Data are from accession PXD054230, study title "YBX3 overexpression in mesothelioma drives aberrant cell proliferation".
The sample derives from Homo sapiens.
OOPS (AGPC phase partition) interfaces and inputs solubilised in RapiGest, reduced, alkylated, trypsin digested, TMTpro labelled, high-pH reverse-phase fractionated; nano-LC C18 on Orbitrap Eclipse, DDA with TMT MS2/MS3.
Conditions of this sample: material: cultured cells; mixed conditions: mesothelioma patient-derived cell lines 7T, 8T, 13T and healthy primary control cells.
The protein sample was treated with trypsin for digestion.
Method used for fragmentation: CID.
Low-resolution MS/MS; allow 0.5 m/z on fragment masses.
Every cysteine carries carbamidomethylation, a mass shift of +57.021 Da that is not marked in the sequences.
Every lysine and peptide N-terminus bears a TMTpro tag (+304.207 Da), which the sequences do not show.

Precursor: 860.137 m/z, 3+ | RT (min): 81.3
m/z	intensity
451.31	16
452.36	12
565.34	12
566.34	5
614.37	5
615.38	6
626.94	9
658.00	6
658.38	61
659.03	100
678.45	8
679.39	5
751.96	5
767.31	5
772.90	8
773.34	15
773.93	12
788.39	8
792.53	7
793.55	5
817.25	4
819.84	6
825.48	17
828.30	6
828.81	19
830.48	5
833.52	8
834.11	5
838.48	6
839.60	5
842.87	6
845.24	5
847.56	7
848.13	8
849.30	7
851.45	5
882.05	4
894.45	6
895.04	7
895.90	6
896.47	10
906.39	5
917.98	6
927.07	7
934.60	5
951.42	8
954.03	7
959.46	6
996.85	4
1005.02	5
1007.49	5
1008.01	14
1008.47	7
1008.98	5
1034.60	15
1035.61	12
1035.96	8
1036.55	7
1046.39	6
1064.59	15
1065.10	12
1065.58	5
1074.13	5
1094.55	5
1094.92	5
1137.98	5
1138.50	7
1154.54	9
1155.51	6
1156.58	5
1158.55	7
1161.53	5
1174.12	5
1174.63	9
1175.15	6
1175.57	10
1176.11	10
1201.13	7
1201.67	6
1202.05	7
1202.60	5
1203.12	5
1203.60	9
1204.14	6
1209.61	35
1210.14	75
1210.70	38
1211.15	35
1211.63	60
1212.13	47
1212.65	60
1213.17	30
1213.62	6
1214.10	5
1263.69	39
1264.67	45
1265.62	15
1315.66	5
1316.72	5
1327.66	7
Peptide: FLINLEGGDIREESSYK
Reliability: 0.99
Mods: only the fixed ones
Calculated mass: 2577.3936 Da
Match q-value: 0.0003
Organism: Homo sapiens
Neutral mass: 2577.389 Da
Residues whose order the peaks leave open: F1-L2, L5-E6, G7-D9, I10-E13
Peak assignments:
y1: 451.31
b2: 565.34
b2+i: 566.34
y2: 614.37
y8(2+): 658.38
b3: 678.45
b3+i: 679.39
y11(2+): 773.34
y4: 788.39
b4: 792.53
b13(2+): 896.47
y15(2+): 1008.01
b6: 1034.60
b6+i: 1035.61
b9: 1263.69
y8: 1315.66
y8+i: 1316.72